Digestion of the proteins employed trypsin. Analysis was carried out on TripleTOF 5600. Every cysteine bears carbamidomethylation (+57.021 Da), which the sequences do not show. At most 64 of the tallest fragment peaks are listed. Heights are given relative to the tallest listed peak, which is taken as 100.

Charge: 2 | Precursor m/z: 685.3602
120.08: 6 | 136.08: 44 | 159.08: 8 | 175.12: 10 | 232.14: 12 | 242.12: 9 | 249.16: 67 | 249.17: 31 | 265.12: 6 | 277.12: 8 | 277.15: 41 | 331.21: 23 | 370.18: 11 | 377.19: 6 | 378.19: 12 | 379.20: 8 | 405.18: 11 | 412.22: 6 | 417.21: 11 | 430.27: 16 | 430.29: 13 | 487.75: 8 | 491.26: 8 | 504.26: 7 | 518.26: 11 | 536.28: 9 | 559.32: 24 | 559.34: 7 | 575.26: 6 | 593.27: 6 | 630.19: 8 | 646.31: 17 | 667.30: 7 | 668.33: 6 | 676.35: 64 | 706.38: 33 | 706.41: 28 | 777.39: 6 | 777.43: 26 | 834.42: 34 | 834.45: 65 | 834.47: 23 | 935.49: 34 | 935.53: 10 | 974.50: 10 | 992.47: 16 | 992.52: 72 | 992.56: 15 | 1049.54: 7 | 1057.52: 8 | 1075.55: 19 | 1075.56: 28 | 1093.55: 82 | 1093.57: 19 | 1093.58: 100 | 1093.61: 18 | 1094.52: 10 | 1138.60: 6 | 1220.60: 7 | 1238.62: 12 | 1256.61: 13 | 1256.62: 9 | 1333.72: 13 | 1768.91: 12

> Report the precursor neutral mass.
Evaluating 2 × (m/z − 1.00728) gives 1368.706 Da.

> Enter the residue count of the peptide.
Peptide length = 13 residues.

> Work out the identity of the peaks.
120.08: imm(F)
136.08: imm(Y)
175.12: y1
232.14: y2
249.16: a2
265.12: int(YT)
277.12: int(FE)
277.15: b2
331.21: y3
405.18: int(GAFE)
417.21: b4-H2O
430.29: y4
487.75: y10-H2O++
518.26: b5-H2O
536.28: b5
559.32: y5
646.31: b7-H2O
676.35: p-H2O++
706.38: y6
777.43: y7
834.45: y8
935.49: y9
974.50: y10-H2O
992.52: y10
1075.55: y11-H2O
1093.57: y11
1138.60: b11
1238.62: y12-H2O
1256.62: y12

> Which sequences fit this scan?
LYTGTGAFEVVGR
Match confidence: secure, 99%
Other possibilities: n/a

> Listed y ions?
y1, y2, y3, y4, y5, y6, y7, y8, y9, y10, y11 and y12.